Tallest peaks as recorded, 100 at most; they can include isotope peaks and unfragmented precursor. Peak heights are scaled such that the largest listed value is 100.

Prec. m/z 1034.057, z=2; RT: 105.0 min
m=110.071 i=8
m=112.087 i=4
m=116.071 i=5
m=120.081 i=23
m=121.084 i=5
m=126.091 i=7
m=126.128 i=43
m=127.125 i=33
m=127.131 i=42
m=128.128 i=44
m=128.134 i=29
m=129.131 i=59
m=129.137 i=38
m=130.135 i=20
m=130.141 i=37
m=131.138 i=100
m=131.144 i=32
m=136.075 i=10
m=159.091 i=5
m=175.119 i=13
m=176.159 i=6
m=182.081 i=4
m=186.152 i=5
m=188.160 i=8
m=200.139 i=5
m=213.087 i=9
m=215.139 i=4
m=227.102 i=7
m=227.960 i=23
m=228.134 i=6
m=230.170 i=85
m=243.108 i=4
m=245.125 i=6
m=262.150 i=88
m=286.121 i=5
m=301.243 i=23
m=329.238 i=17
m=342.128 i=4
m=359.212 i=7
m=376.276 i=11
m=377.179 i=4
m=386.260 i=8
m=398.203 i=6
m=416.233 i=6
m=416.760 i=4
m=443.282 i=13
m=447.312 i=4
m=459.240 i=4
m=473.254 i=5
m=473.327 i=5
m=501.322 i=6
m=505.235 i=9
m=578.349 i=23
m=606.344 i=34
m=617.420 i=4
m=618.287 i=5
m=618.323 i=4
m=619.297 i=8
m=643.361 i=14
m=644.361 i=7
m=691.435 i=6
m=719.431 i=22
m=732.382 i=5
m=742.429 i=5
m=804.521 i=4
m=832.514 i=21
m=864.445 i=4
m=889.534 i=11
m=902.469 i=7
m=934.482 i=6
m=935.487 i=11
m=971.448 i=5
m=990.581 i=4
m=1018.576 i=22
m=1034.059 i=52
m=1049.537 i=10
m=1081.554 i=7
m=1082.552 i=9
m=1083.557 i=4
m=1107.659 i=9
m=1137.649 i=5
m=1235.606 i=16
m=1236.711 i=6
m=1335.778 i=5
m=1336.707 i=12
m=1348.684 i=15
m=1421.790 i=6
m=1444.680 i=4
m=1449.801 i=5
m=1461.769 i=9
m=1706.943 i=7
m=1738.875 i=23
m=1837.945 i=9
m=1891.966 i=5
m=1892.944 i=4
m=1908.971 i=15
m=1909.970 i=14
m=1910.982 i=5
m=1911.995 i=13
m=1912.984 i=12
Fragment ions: 175.119 y1; 262.150 y2; 377.179 y3; 505.235 y5; 618.323 y6; 902.469 y9; 1049.537 y10; 1235.606 y12; 1348.684 y13; 1461.769 y14; 1738.875 y17; 329.238 b1; 386.260 b2; 443.282 b3; 606.344 b4; 719.431 b5; 832.514 b6; 889.534 b7; 1018.576 b8; 1336.707 b11; 1449.801 b12; 245.125 y2-NH3; 301.243 a1; 578.349 a4; 691.435 a5; 804.521 a6; 990.581 a8; 1421.790 a12; 1034.059 prec 2+; 200.139 NL-CO internal; 228.134 NL internal; 112.087 immonium R-NH3; 120.081 immonium F; 136.075 immonium Y; 230.170 whole tag; 126.128 tag reporter; 127.125 tag reporter; 127.131 tag reporter; 128.128 tag reporter; 128.134 tag reporter; 129.131 tag reporter; 129.137 tag reporter; 130.135 tag reporter; 130.141 tag reporter; 131.138 tag reporter; 131.144 tag reporter; 121.084 immonium F M+1
Potential peptides:
#1 [+229.1629]-VGGYILGEFGNLIAGDSR	near certain, 99%
Monoisotopic mass: 2066.0999 Da; Share of listed intensity explained: 75%; Cleavages seen: 15 of 17; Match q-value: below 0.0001; Order not shown by the fragments: G10-N11, A14-G15

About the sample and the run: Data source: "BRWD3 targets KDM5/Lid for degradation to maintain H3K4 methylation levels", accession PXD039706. Species of origin: Drosophila melanogaster. The protein sample was treated with trypsin for digestion. Spectra were recorded on Orbitrap Fusion using HCD fragmentation.